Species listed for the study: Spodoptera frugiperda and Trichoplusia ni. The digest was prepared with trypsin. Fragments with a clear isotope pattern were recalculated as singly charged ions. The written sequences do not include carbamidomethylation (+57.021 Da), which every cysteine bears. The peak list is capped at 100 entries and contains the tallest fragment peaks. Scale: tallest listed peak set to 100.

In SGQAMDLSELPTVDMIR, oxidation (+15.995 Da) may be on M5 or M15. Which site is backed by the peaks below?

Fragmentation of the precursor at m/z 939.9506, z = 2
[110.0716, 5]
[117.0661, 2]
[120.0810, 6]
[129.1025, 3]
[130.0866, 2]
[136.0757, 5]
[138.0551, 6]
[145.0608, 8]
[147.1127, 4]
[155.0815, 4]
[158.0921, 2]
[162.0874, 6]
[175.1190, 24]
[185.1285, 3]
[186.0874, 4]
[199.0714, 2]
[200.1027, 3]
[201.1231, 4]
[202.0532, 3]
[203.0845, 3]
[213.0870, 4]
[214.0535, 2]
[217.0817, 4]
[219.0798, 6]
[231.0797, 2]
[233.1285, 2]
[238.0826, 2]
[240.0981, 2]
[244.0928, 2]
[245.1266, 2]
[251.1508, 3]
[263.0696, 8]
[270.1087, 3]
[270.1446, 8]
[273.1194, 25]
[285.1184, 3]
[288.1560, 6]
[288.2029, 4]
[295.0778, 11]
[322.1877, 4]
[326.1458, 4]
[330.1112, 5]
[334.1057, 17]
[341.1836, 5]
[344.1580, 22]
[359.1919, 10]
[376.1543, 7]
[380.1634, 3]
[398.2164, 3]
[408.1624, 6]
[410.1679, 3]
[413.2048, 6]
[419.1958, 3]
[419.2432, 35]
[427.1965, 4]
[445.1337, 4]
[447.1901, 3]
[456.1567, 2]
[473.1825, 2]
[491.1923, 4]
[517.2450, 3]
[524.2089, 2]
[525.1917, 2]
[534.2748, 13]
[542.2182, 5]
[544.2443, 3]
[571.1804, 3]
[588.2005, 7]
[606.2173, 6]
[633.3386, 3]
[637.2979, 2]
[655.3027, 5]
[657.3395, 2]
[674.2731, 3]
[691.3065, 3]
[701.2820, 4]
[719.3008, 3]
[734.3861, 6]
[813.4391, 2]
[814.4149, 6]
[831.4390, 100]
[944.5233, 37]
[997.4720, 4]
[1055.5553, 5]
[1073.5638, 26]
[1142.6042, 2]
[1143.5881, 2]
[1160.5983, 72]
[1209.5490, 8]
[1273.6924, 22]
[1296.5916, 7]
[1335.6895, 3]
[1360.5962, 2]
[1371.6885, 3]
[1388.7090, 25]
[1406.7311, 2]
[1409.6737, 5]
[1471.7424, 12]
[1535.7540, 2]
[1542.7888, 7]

The peptide is SGQAM[+15.9949]DLSELPTVDMIR; the site is M5. Judged by y7 at 831.4390, y8 at 944.5233 and y10 at 1160.5983, the fit is to M5 and not to M15.

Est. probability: 99%
Explained peaks:
- a2, 117.0661
- b2, 145.0608
- y1-NH3, 158.0921
- y1, 175.1190
- internal-GQ, 186.0874
- internal-SE-H2O, 199.0714
- internal-QA, 200.1027
- internal-LS, 201.1231
- internal-SE, 217.0817
- internal-AM[+15.9949], 219.0798
- a3, 245.1266
- internal-M[+15.9949]D, 263.0696
- b3, 273.1194
- y2, 288.2029
- b4-H2O, 326.1458
- internal-AM[+15.9949]D, 334.1057
- b4, 344.1580
- internal-M[+15.9949]DL, 376.1543
- internal-PTVD, 413.2048
- y3, 419.2432
- b5-CH4SO, 427.1965
- internal-AM[+15.9949]DL, 447.1901
- b5-H2O, 473.1825
- b5, 491.1923
- y4-NH3, 517.2450
- y4, 534.2748
- b6-CH4SO, 542.2182
- internal-PTVDM, 544.2443
- b6, 606.2173
- y5, 633.3386
- b7-CH4SO, 655.3027
- a7, 691.3065
- b7, 719.3008
- y6, 734.3861
- y7-NH3, 814.4149
- y7, 831.4390
- y8, 944.5233
- y9-H2O, 1055.5553
- y9, 1073.5638
- y10, 1160.5983
- y11, 1273.6924
- y12-NH3, 1371.6885
- y12, 1388.7090
- y13-CH4SO, 1471.7424
- y13, 1535.7540
- y14-CH4SO, 1542.7888